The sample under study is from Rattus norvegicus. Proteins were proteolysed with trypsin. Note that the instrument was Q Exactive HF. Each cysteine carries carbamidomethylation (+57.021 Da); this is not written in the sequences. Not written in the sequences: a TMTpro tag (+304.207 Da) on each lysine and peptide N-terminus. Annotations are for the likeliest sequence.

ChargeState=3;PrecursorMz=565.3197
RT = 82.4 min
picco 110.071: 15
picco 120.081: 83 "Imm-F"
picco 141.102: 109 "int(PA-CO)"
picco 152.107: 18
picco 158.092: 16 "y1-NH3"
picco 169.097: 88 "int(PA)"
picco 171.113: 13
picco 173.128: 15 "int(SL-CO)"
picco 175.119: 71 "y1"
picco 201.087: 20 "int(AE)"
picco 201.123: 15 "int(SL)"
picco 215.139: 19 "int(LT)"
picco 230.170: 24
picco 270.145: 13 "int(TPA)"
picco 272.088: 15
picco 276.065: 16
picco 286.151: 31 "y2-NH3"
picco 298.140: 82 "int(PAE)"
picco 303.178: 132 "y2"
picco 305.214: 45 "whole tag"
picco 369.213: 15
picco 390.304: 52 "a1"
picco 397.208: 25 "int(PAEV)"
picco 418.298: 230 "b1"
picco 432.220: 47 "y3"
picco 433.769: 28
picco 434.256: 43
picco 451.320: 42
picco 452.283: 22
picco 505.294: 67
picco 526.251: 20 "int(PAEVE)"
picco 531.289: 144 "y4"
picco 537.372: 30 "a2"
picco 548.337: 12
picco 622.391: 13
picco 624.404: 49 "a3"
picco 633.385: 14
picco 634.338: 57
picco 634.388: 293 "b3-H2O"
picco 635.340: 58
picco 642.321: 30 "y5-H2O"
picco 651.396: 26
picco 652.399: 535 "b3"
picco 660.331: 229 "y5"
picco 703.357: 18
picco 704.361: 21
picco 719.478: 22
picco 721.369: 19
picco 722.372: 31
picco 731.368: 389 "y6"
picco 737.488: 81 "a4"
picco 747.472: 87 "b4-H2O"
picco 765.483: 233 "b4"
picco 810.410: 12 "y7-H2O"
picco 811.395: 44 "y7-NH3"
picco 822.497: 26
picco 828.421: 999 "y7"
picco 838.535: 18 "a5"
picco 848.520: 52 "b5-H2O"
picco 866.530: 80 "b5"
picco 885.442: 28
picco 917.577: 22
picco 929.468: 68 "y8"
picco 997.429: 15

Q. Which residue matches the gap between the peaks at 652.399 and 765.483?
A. They sit 113.084 apart, and that matches leucine or isoleucine (L/I) (residue mass 113.084).

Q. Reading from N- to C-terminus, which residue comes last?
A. R, arginine.

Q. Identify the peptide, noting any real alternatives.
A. LFSLTPAEVEQR [confident, 99%]

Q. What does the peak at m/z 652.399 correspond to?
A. The peak at m/z 652.399 belongs to b3, i.e. the first 3 residues (LFS), charge 1+.

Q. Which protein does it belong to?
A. Sorting nexin-17 (Snx17, Q6AYS6), residues 64 to 75.

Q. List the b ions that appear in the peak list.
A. b1, b3, b4 and b5.